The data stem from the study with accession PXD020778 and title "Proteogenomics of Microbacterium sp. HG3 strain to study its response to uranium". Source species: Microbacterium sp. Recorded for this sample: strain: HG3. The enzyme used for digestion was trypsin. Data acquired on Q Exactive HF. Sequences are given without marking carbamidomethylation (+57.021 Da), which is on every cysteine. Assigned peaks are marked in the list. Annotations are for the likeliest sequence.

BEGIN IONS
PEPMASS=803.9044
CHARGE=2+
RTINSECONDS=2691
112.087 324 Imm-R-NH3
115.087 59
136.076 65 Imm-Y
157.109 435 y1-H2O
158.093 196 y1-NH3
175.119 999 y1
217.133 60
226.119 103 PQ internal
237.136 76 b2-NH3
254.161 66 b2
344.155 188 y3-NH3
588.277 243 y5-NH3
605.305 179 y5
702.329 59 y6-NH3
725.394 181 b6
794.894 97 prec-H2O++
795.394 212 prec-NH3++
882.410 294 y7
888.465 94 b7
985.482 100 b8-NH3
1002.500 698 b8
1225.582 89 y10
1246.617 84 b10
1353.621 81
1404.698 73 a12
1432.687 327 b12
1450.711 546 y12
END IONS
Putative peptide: RPQTLEYNPFGER (confidence 0.99)
Modified residues: none | Share of listed intensity explained: 97% | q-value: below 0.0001 | Residues whose order the peaks leave open: T4-E6, P9-F10, G11-E12